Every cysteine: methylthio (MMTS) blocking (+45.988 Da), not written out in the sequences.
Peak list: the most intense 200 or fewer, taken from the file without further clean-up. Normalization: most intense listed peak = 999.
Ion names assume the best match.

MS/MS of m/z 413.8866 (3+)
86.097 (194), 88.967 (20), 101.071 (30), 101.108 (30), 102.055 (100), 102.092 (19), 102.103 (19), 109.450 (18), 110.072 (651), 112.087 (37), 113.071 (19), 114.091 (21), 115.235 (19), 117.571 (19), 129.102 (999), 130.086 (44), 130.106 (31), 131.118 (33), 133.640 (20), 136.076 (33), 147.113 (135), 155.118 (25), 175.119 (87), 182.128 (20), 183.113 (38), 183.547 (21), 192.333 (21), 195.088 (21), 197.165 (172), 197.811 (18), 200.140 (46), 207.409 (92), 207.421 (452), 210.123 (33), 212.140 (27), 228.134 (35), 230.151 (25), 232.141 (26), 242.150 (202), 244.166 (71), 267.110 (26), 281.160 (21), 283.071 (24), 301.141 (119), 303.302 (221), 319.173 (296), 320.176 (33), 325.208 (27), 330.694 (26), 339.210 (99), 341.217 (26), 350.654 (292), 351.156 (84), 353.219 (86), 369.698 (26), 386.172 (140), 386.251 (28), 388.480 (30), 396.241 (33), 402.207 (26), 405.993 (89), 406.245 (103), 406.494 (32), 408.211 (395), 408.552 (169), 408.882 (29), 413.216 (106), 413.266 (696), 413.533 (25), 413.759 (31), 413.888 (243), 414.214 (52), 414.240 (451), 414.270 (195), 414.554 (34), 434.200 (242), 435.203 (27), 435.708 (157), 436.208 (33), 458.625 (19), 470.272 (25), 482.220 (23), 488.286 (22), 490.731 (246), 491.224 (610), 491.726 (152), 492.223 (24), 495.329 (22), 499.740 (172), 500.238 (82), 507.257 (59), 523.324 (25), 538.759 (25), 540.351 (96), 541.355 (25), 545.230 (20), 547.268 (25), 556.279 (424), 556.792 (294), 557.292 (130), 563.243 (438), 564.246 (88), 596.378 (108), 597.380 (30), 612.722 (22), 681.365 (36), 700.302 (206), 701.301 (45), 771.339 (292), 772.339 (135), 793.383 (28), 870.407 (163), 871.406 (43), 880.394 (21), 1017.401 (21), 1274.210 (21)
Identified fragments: [(86.097, "immonium L/I"), (101.071, "immonium Q"), (101.108, "a1"), (102.055, "immonium E"), (110.072, "immonium H"), (112.087, "immonium R-NH3"), (175.119, "y1"), (200.140, "int. QV-CO"), (228.134, "int. QV"), (232.141, "y2"), (242.150, "int. IQ"), (267.110, "int. HE"), (319.173, "y3"), (320.176, "y3 isotope"), (330.694, "b6-NH3^2+"), (339.210, "b6^2+"), (341.217, "int. IQV"), (350.654, "y6^2+"), (351.156, "y6^2+ isotope"), (353.219, "b3-NH3"), (386.172, "y7^2+"), (408.211, "p-NH3^3+"), (413.888, "p^3+"), (434.200, "y4"), (435.203, "y4 isotope"), (435.708, "y8^2+"), (436.208, "y8^2+ isotope"), (490.731, "y9-H2O^2+"), (491.224, "y9-NH3^2+"), (491.726, "y9-NH3^2+ isotope"), (492.223, "y9-NH3^2+ 2nd isotope"), (499.740, "y9^2+"), (500.238, "y9^2+ isotope"), (523.324, "b5-NH3"), (540.351, "b5"), (541.355, "b5 isotope"), (545.230, "y5-H2O"), (547.268, "y10-H2O^2+"), (556.279, "y10^2+"), (563.243, "y5"), (564.246, "y5 isotope"), (700.302, "y6"), (701.301, "y6 isotope"), (771.339, "y7"), (772.339, "y7 isotope"), (870.407, "y8"), (871.406, "y8 isotope")]
Proposed sequence: KIQVAHEDSGR (confidence 0.99)
Modified residues: none
Chemical formula: C51H86N18O18
Error: +1.0 ppm
Explained intensity: 54%
Cleavages seen: 10 of 10
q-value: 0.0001
Protein's organism: Mus musculus
Observed mass: 1238.638 Da

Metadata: Derived from Mus musculus. Sample details: strain: TSGFP trophoblast stem cell line; material: trophoblast stem cells; genotype: Tbl1x-3xFlag overexpression; treatment: PD0325901; dose: 3 µM; extract: anti-FLAG co-immunoprecipitation of nuclear extract, on-bead digest; method: Q Exactive HF. The proteins underwent trypsin digestion. Acquired with HCD fragmentation.